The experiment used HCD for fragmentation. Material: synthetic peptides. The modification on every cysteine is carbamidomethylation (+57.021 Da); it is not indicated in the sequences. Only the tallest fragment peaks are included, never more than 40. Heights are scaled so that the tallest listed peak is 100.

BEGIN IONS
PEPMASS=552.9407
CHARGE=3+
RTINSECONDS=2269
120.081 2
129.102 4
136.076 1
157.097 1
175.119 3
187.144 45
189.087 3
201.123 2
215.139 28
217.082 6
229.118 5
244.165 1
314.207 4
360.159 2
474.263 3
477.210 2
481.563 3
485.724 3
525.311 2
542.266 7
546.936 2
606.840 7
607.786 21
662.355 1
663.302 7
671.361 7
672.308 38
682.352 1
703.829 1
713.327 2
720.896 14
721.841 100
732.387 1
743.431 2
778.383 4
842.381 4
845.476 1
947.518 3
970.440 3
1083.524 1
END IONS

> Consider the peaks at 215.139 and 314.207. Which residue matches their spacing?
The separation is 99.068, consistent with valine (V) at residue mass 99.068.

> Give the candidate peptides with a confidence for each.
TLVEMLQCESYKR (confidence 99%)

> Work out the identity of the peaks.
y1 at 175.119, y5 at 682.352, y6 at 842.381, y7 at 970.440, y7++ at 485.724, y8 at 1083.524, y8++ at 542.266, y9++ at 607.786, y10++ at 672.308, y11++ at 721.841, y11+++ at 481.563, y12++ at 778.383, b2 at 215.139, b3 at 314.207, y7-NH3++ at 477.210, y10-H2O++ at 663.302, y11-NH3++ at 713.327, a2 at 187.144, p-H2O+++ at 546.936, int. ES-CO at 189.087, int. VE-CO at 201.123, int. ES at 217.082, int. VE at 229.118, int. VEM at 360.159, immonium Y at 136.076